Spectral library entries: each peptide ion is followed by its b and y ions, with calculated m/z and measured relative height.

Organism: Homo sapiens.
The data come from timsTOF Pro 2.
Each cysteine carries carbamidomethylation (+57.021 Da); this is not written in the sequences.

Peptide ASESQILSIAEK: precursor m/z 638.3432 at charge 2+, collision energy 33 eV
| 547.3086 | 100 | (y5),
| 773.4767 | 74 | (y7),
| 347.1925 | 68 | (y3),
| 375.1510 | 67 | (b4),
| 901.5353 | 61 | (y8),
| 660.3926 | 56 | (y6),
| 1204.6420 | 47 | (y11),
| 503.2096 | 45 | (b5),
| 729.3777 | 40 | (b7),
| 988.5673 | 28 | (y9),
| 276.1554 | 25 | (y2),
| 1117.6100 | 24 | (y10),
| 460.2766 | 10 | (y4),
| 616.2937 | 10 | (b6)

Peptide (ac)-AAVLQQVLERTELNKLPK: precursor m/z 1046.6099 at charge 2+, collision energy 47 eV
| 284.1605 | 100 | (b3),
| 397.2445 | 79 | (b4),
| 1607.8751 | 78 | (b14),
| 525.3031 | 74 | (b5),
| 1567.9166 | 64 | (y13),
| 357.2496 | 24 | (y3)

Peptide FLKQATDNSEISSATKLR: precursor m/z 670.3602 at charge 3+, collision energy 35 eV
| 1004.5735 | 100 | (y9),
| 875.5309 | 82 | (y8),
| 438.2691 | 51 | (y8++),
| 503.2536 | 51 | (b9++),
| 416.2980 | 34 | (y3),
| 1091.6055 | 27 | (y10),
| 675.4148 | 16 | (y6),
| 804.4250 | 13 | (b7),
| 918.4680 | 13 | (b8),
| 588.3828 | 12 | (y5),
| 762.4468 | 12 | (y7),
| 1205.6484 | 12 | (y11)

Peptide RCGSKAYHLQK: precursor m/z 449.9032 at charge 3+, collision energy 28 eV
| 480.7271 | 100 | (b8++),
| 589.2875 | 85 | (b5),
| 688.3777 | 71 | (y5),
| 537.2691 | 69 | (b9++),
| 380.2110 | 62 | (y6++),
| 461.1925 | 56 | (b4),
| 330.6660 | 54 | (b6++),
| 823.3879 | 50 | (b7),
| 317.1390 | 46 | (b2),
| 660.3246 | 37 | (b6),
| 374.1605 | 33 | (b3),
| 275.1714 | 30 | (y2),
| 759.4148 | 26 | (y6),
| 525.3143 | 24 | (y4),
| 412.1976 | 22 | (b7++),
| 601.2984 | 13 | (b10++),
| 388.2554 | 11 | (y3)

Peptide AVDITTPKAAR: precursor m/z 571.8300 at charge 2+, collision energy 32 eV
| 744.4363 | 100 | (y7),
| 643.3886 | 68 | (y6),
| 972.5473 | 68 | (y9),
| 542.3409 | 65 | (y5),
| 857.5203 | 48 | (y8),
| 286.1397 | 41 | (b3),
| 246.1561 | 40 | (y2),
| 399.2238 | 38 | (b4),
| 826.4669 | 37 | (b8),
| 317.1932 | 23 | (y3),
| 445.2881 | 20 | (y4),
| 601.3192 | 13 | (b6),
| 897.5040 | 9 | (b9)